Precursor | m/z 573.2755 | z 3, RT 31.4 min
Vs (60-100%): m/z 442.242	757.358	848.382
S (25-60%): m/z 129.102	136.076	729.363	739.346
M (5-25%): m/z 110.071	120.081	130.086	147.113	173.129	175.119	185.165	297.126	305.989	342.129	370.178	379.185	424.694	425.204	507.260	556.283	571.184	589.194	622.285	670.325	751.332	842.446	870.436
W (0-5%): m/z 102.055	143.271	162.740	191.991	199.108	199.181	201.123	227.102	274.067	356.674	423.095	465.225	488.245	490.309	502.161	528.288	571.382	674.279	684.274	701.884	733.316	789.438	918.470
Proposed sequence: [Carbamidomethyl]-GGRVENSIPEDC[Carbamidomethyl]SIK
Probability correct: 0.70
Peak assignments:
848.382,y7
757.358,b7
442.242,int(GRVE)
739.346,b7-H2O
729.363,a7
129.102,y1-H2O
424.694,y7 2+
147.113,y1
670.325,b6
556.283,b5
370.178,b7-H2O 2+
622.285,y5
130.086,y1-NH3
842.446,a8
751.332,y6
507.260,y4
173.129,int(SI-CO)
870.436,b8
379.185,b7 2+
342.129,int(PED)
589.194,int(PEDC[Carbamidomethyl]S)
502.161,int(PEDC[Carbamidomethyl])
199.108,int(PE-CO)
102.055,immonium E
733.316,y6-H2O
227.102,int(PE)
201.123,int(SI)
528.288,a5

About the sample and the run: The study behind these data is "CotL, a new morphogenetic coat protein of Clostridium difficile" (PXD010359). Organism of origin: Clostridioides difficile 630. The digesting enzyme was trypsin. Data were collected with HCD fragmentation on Q Exactive HF.